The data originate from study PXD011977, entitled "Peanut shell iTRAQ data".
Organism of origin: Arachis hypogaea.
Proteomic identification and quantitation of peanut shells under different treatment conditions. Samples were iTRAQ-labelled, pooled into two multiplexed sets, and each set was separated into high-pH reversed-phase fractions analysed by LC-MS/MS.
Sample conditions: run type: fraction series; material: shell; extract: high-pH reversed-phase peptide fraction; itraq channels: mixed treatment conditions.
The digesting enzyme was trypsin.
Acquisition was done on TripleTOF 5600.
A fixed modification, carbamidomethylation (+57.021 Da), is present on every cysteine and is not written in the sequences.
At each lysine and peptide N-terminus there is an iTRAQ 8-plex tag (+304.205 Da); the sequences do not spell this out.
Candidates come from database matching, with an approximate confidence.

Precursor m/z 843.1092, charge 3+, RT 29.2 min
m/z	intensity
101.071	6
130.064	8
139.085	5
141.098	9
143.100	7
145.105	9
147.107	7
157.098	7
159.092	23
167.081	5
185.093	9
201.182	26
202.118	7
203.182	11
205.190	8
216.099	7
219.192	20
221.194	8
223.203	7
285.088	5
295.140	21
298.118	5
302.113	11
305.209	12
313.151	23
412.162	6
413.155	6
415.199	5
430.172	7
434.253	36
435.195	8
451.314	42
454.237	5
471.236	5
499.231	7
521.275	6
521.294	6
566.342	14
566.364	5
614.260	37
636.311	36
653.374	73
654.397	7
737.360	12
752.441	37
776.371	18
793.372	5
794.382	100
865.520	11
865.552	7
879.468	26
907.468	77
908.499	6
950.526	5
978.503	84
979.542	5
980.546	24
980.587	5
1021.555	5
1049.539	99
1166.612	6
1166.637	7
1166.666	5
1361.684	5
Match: ESDTGLAAPSQWDLVSDK - 0.99
Elemental formula: C96[13C]14H175N27[15N]2O38
Calculated monoisotopic mass: 2526.3063 Da
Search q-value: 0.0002
Peak identities:
y1 451.314
y2 566.342
y3 653.374
y4 752.441
y5 865.520
y6 980.546
y7 1166.637
b1 434.253
b2 521.294
b3 636.311
b4 737.360
b5 794.382
b6 907.468
b7 978.503
b8 1049.539
b11 1361.684
b5-H2O 776.371
a6 879.468
internal PS-CO 157.098
internal PS-H2O 167.081
internal PS 185.093
internal SQ 216.099
internal PSQ-H2O 295.140
internal WD 302.113
internal PSQ 313.151
internal WDL 415.199
internal QWD 430.172
internal PSQW 499.231
immonium Q 101.071
immonium W 159.092
tag ion 305.209